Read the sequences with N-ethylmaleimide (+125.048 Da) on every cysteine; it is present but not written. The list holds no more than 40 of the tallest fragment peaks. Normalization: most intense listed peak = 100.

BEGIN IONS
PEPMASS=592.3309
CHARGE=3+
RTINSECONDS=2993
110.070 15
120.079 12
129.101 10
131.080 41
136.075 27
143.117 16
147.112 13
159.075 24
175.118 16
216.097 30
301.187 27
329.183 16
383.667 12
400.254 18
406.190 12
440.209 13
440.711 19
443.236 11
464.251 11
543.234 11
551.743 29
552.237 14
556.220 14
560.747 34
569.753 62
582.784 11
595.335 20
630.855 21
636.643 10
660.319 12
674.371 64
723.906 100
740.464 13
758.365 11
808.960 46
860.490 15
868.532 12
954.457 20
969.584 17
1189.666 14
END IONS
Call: SAGIVSAGYTQALRPGVK - confident
PTMs: none; Share of listed intensity explained: 56%; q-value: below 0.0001; Neutral mass: 1773.971 Da
Fragment ions:
* 129.101 = y1-18
* 131.080 = a2
* 136.075 = imm. Y
* 147.112 = y1
* 159.075 = b2
* 216.097 = b3
* 301.187 = a4
* 329.183 = b4
* 400.254 = y4
* 595.335 = y11(2+)
* 630.855 = y12(2+)
* 674.371 = y13(2+)
* 723.906 = y14(2+)
* 808.960 = y16(2+)
* 868.532 = y8
* 969.584 = y9
* 1189.666 = y11

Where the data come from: Species listed for the study: Yarrowia lipolytica and Rhodotorula toruloides. Peptides were produced with trypsin as the protease. The spectra were recorded with HCD fragmentation.